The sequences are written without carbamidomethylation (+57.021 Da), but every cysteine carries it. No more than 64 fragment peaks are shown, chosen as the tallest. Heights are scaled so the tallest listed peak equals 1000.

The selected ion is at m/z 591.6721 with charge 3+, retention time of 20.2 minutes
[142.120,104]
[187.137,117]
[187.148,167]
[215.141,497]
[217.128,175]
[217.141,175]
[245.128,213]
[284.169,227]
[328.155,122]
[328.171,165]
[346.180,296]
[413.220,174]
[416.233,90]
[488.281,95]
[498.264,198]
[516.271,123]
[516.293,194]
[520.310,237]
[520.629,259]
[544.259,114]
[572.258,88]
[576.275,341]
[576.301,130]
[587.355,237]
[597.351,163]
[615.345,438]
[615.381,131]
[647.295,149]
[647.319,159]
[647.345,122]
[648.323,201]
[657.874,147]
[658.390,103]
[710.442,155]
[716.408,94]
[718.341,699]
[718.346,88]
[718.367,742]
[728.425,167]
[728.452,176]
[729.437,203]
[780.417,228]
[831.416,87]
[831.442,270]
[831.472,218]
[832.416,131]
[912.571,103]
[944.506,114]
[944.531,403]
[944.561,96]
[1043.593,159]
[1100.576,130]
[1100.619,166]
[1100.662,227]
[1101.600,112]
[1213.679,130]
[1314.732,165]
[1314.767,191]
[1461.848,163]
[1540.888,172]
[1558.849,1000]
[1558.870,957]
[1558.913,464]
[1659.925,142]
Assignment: ITPFTLGVLIAAYEHK (prob. 0.99)
Precursor error: +4.1 ppm
Share of listed intensity explained: 31%
Cleavages seen: 13 of 15
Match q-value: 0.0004
Measured neutral mass: 1771.994 Da
Order not fixed by the main ion series: P3-F4, H15-K16
Marked peaks: 284.169 = y2, 413.220 = y3, 576.275 = y4, 647.319 = y5, 718.346 = y6, 831.442 = y7, 944.531 = y8, 1043.593 = y9, 1100.619 = y10, 1213.679 = y11, 1314.732 = y12, 657.874 = y12²⁺, 1558.870 = y14, 1659.925 = y15, 215.141 = b2, 187.148 = a2, 346.180 = internal TPF

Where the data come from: This sample is of Strongyloides stercoralis origin. 10,000 iL3 lysed in RapiGest/TEAB with sonication; reduced (TCEP), alkylated (iodoacetamide), trypsin-digested, C18 cleanup. Micro-LC (Halo C18) and nano-LC (PepMap C18) with TripleTOF 5600+ DDA; searched with ProteinPilot/Mascot against S. stercoralis UniProt. The sample: material: infective third-stage larvae (iL3); time: 3 days agar plate culture; extract: RapiGest SF in TEAB lysate, tryptic digest. Proteolytic enzyme: trypsin. MS used: TripleTOF 5600.